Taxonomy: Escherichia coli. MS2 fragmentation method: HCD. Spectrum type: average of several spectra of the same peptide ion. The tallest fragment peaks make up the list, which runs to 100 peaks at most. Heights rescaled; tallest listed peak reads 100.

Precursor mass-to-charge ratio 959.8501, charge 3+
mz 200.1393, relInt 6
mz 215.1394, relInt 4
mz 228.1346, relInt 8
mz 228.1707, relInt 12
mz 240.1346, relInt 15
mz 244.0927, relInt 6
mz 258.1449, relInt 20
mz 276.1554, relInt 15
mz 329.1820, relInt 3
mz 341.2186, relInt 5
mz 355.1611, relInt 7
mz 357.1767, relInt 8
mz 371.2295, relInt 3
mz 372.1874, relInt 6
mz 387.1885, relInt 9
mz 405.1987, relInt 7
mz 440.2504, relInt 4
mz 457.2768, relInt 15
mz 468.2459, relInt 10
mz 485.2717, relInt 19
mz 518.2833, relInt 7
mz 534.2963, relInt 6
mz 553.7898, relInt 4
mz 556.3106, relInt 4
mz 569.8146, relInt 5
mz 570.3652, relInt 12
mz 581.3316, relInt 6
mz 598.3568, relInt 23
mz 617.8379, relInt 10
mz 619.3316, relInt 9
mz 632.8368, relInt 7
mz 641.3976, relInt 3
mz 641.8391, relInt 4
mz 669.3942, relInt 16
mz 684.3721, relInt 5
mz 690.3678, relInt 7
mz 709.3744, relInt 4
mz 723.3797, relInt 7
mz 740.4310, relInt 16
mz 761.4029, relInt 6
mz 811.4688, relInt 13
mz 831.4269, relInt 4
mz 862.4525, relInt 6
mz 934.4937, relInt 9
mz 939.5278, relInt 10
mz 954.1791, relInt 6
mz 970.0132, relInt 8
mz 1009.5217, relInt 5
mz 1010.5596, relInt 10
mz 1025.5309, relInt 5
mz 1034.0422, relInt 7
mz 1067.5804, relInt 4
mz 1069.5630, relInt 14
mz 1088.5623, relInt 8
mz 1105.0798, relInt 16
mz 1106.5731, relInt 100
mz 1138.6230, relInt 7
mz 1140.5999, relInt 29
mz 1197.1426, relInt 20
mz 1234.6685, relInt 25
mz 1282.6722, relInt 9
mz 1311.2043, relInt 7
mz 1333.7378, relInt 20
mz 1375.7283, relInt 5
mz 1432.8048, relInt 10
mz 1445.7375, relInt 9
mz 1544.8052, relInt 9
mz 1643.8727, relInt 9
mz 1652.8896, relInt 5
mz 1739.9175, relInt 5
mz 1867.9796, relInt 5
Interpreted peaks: 1106.5731 is y10 | 1140.5999 is y23(2+) | 1234.6685 is y11 | 598.3568 is b5 | 258.1449 is b2 | 1333.7378 is y12 | 1197.1426 is y24(2+) | 485.2717 is b4 | 669.3942 is b6 | 1105.0798 is y22(2+) | 740.4310 is b7 | 276.1554 is y2 | 240.1346 is b2-H2O | 457.2768 is a4 | 1069.5630 is y21(2+) | 811.4688 is b8 | 228.1707 is internal VK | 570.3652 is a5 | 468.2459 is b4-NH3 | 1010.5596 is b10 | 939.5278 is b9 | 617.8379 is y11(2+) | 1432.8048 is y13 | 1445.7375 is b15 | 1643.8727 is b17 | 387.1885 is y3-H2O | 1282.6722 is b14 | 619.3316 is y5 | 1544.8052 is b16 | 934.4937 is y18(2+) | 228.1346 is internal NI | 970.0132 is y19(2+) | 357.1767 is internal ENI | 1088.5623 is y10-H2O | 405.1987 is y3 | 518.2833 is y4 | 1034.0422 is y20(2+) | 355.1611 is b3-NH3 | 1138.6230 is b12 | 690.3678 is y6 | 723.3797 is b15(2+) | 632.8368 is b14-H2O(2+) | 954.1791 is p-NH3(3+) | 862.4525 is y8 | 372.1874 is b3 | 761.4029 is y7 | 534.2963 is b11(2+) | 581.3316 is b5-NH3 | 200.1393 is internal NI-CO | 244.0927 is internal EN | 341.2186 is internal NII | 1652.8896 is y15 | 1739.9175 is y16 | 1025.5309 is y20-NH3(2+) | 569.8146 is b12(2+) | 1867.9796 is y18 | 1009.5217 is y9 | 1067.5804 is b11 | 215.1394 is internal TL | 641.8391 is b14(2+) | 553.7898 is y10(2+) | 641.3976 is a6
Best match: KENIIAAAQAGASGYVVKPFTAATLEEK (confident)
PTMs: none
Molecular formula: C129H209N33O41
Intensity explained: 95%
Source protein: Chemotaxis protein CheY (cheY, P0AE67)
Protein positions: 92-119
Taxon: Escherichia coli